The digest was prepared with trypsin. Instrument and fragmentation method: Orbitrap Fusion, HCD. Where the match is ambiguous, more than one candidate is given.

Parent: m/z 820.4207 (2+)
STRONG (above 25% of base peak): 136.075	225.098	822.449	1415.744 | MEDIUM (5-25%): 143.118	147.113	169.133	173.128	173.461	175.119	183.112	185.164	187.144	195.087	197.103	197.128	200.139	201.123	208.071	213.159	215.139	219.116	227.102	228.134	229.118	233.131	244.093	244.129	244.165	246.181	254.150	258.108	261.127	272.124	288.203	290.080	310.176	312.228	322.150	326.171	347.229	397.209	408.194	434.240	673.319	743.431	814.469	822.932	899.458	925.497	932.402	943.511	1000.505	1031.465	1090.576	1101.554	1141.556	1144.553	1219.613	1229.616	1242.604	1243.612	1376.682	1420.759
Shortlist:
  SHPVEFEAPEGITVK [99%]
Modifications: none | Bond coverage: 10 of 14 | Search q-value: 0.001 | Neutral mass: 1638.827 Da | Cleavage: one end was not made by the enzyme | Order taken from the database: S1-H2, P9-I12
Identified fragments:
- 225.098: b(2)
- 1415.744: y(13)
- 743.431: y(7)
- 147.113: y(1)
- 197.103: a(2)
- 326.171: internal PVE
- 1219.613: y(11)
- 347.229: y(3)
- 1090.576: y(10)
- 814.469: y(8)
- 925.497: y(9)-18
- 673.319: internal PVEFEA
- 943.511: y(9)
- 246.181: y(2)
- 397.209: internal PEGI
- 322.150: b(3)